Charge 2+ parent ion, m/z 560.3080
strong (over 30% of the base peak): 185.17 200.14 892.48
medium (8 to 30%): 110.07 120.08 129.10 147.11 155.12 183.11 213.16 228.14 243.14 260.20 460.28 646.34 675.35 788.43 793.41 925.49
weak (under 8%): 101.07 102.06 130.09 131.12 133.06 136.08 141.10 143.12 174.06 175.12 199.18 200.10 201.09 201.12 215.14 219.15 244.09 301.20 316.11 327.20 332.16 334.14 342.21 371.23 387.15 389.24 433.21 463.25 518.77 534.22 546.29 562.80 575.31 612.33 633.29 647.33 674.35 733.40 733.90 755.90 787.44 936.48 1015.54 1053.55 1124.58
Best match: NIVFADAELK, 99%
Monoisotopic mass: 1118.5972 Da
Intensity explained: 60%
Bonds covered: 8 of 9
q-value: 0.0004
Protein's organism: Saccharomyces cerevisiae
Peptide ends: one end was not made by the enzyme
Fragment matches:
immonium E: 102.06
immonium F: 120.08
y_1-H2O: 129.10
y_1-NH3: 130.09
y_1: 147.11
int(IV-CO): 185.17
a_2: 200.14
int(AE): 201.09
int(IV): 213.16
int(EL-CO): 215.14
b_2: 228.14
int(EL): 243.14
y_2: 260.20
int(DAE): 316.11
b_3: 327.20
int(FAD): 334.14
y_3-H2O: 371.23
int(ADAE): 387.15
y_3: 389.24
int(VFAD): 433.21
y_4: 460.28
y_5: 575.31
y_6: 646.34
y_7: 793.41
y_8: 892.48

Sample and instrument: The sample analysed here came from Saccharomyces cerevisiae. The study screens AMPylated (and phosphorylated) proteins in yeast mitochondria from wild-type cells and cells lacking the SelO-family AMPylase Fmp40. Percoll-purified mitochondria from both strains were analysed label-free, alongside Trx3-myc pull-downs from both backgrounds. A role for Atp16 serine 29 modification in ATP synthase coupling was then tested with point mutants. Sample conditions: material: mitochondria; genotype: wild type; method: Orbitrap Exploris 480, DDA positive mode. The digestion used trypsin. The spectra were recorded with HCD fragmentation.